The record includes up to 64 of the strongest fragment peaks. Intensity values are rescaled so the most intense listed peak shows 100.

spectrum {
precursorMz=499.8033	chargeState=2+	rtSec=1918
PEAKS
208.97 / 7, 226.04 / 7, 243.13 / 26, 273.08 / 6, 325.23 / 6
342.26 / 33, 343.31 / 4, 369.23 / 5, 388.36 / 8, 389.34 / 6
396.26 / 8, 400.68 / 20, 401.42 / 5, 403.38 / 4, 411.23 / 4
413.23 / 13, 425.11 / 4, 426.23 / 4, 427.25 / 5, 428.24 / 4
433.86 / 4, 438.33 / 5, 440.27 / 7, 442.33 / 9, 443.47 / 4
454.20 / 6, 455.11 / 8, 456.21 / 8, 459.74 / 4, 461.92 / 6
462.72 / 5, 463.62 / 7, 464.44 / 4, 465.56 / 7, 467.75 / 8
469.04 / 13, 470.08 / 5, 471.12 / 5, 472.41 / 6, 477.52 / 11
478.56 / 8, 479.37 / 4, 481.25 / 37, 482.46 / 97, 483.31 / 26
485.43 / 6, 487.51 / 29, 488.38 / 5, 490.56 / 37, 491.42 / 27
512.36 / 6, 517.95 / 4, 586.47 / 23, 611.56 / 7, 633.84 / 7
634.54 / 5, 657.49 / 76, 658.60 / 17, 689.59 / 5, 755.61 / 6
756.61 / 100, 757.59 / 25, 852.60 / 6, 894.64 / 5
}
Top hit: NQVAVVLQK
Assignment confidence: very high
Modifications: none
Chemical formula: C44H79N13O13
Theoretical neutral mass: 997.5920 Da
Intensity explained: 48%
Bonds covered: 6 of 8
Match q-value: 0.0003
Protein match: ATP-binding cassette, subfamily B (SAMN02745229_00583, A0A1M5TP92)
Protein positions: 412-420
Organism: Butyrivibrio fibrisolvens
Fragment annotation: 388.36 y3+ +LQK; 487.51 y4+ +V; 586.47 y5+ +V; 657.49 y6+ +A; 756.61 y7+ +V; 243.13 b2+ +NQ; 342.26 b3+ +V; 413.23 b4+ +A; 512.36 b5+ +V; 611.56 b6+ +V; 852.60 b8+ +LQ; 325.23 b3-NH3+; 396.26 b4-NH3+; 490.56 precursor-H2O++; 488.38 y4+ 13C; 658.60 y6+ 13C; 757.59 y7+ 13C

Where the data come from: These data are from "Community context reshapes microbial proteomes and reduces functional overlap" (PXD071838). Digestion of the proteins employed trypsin. Fragmentation was done with CID. Fragment m/z values are accurate only to about 0.5.